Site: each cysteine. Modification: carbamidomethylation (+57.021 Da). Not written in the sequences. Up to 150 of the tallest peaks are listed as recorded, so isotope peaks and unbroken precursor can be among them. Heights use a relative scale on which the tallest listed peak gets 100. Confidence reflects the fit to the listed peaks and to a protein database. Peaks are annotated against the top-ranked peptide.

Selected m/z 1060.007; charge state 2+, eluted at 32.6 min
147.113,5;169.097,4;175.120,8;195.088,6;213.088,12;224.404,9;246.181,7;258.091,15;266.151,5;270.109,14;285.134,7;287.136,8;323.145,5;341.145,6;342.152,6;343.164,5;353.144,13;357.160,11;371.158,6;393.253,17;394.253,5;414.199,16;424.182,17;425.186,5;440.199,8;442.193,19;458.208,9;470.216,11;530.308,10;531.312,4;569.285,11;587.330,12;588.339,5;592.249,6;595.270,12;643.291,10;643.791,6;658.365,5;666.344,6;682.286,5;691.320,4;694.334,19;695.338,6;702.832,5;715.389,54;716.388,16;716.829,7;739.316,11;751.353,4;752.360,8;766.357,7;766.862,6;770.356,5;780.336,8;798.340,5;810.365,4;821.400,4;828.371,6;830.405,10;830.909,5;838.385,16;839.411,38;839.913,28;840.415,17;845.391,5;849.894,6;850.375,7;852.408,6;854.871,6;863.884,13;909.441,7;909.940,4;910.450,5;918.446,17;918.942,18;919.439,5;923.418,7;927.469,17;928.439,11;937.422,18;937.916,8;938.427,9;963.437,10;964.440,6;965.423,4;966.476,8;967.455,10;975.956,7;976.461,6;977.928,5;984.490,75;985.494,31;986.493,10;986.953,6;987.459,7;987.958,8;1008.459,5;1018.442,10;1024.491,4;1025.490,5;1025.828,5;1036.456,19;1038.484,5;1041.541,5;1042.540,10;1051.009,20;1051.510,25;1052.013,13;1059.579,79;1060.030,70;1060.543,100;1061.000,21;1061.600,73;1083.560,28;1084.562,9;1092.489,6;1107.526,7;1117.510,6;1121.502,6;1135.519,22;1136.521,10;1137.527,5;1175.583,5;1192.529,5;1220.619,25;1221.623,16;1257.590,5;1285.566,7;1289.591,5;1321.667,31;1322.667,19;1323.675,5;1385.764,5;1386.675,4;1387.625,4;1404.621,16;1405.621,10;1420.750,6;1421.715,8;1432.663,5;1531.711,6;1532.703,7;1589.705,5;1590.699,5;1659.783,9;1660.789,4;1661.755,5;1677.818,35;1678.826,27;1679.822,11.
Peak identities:
y1	147.113
y2	246.181
y3	393.253
y4	530.308
y5	587.330
y6	658.365
y7	715.389
y8	830.405
y9	927.469
y10	984.490
y11	1083.560
y12	1220.619
y13	1321.667
y14	1420.750
y16	1677.818
y16(2+)	839.411
y18(2+)	918.446
y19(2+)	975.956
y20(2+)	1024.491
b2	169.097
b4	341.145
b5	442.193
b8	798.340
b10	1036.456
b11	1135.519
b12	1192.529
b13	1289.591
b14	1404.621
b17	1589.705
b18(2+)	863.884
b19(2+)	937.422
b20(2+)	986.953
y10-18	966.476
y10-17	967.455
b5-18	424.182
b8-18	780.336
b10-18	1018.442
b11-18	1117.510
b18-18(2+)	854.871
a5	414.199
a10	1008.459
a11	1107.526
parent-18(2+)	1051.009
GH internal	195.088
PD internal	213.088
PC internal	258.091
PDG internal	270.109
HF internal	285.134
GAGH internal	323.145
PCV internal	357.160
PDGT internal	371.158
TPCV internal	458.208
PCVTHV internal	694.334
y3+i	394.253
b5-18+i	425.186
y4+i	531.312
y5+i	588.339
PCVTHV internal+i	695.338
y7+i	716.388
y16(2+)+i	839.913
y16(2+)+2i	840.415
y18(2+)+i	918.942
y18(2+)+2i	919.439
b19(2+)+i	937.916
y19(2+)+i	976.461
y10+i	985.494
y10+2i	986.493
b20(2+)+i	987.459
b20(2+)+2i	987.958
parent-18(2+)+i	1051.510
parent-18(2+)+2i	1052.013
y11+i	1084.562
b11+i	1136.521
b11+2i	1137.527
y12+i	1221.623
y13+i	1322.667
y13+2i	1323.675
b14+i	1405.621
b17+i	1590.699
y16+i	1678.826
y16+2i	1679.822
Peptide call: APDGTPCVTHVGPDGAGHFVK (confidence 99%)
Elemental formula: C92H139N27O29S
Theoretical neutral mass: 2117.9953 Da
Bond coverage: 19 of 20
Protein: 6-phosphogluconate dehydrogenase, decarboxylating (gndA, A0ABY6IFW0)
Order not fixed by the main ion series: P6-C7

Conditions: Source organism: Streptomyces peucetius subsp. caesius. The protein sample was treated with trypsin for digestion. The peptide ions were fragmented by HCD; the mass spectrometer was Q Exactive HF.